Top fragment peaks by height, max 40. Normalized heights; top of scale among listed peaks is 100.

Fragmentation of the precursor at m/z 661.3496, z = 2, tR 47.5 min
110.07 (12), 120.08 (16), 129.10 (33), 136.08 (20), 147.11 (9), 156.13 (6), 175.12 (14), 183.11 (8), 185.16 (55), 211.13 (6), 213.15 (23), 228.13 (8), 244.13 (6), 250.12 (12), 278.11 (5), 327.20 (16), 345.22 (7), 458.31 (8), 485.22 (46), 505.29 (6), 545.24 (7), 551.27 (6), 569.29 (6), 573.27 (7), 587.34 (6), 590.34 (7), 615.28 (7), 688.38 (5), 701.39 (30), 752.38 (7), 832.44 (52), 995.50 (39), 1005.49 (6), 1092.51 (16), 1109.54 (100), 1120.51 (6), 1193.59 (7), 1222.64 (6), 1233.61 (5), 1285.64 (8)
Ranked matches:
1) VINYMNELGLR | 99%
Molecular formula: C58H96N16O17S | Theoretical neutral mass: 1320.6860 Da | Precursor mass error: -1.0 ppm | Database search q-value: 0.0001 | Observed mass: 1320.685 Da | Residues whose order the peaks leave open: V1-I2, G9-R11
Interpreted peaks: y3 345.22, y4 458.31, y5 587.34, y6 701.39, y7 832.44, y8 995.50, y9 1109.54, b3 327.20, y9-17 1092.51, a2 185.16, internal IN 228.13, internal NY-28 250.12, internal NY 278.11, immonium Y 136.08

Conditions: The digest was prepared with trypsin.